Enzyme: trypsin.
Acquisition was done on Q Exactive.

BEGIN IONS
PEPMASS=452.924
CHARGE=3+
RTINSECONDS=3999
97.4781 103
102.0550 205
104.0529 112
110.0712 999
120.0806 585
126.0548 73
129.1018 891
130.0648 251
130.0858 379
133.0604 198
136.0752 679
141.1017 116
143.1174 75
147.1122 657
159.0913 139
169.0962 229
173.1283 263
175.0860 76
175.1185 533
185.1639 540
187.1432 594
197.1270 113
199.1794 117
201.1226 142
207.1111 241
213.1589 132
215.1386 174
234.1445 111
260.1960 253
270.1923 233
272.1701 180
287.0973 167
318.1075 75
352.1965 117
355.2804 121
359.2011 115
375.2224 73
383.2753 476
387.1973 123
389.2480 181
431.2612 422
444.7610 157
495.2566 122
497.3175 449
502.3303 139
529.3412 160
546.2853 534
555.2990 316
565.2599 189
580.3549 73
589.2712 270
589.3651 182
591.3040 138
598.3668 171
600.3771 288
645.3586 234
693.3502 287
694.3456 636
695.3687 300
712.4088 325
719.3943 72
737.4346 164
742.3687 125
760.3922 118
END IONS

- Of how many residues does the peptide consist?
  Its length is 12 residues.

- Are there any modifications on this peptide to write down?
  Nope.

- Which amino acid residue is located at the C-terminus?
  Lysine, written K.

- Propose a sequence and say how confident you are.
  RLLNTNVDGNIK [very strong]

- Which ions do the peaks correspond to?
  129.1018 (y1-H2O), 130.0858 (y1-NH3), 147.1122 (y1), 260.1960 (y2), 270.1923 (b2), 287.0973 (int DGN), 355.2804 (a3), 383.2753 (b3), 431.2612 (y4), 497.3175 (b4), 546.2853 (y5), 580.3549 (b5-H2O), 598.3668 (b5), 645.3586 (y6), 712.4088 (b6), 742.3687 (y7-NH3)

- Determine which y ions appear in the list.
  y1, y2, y4, y5 and y6.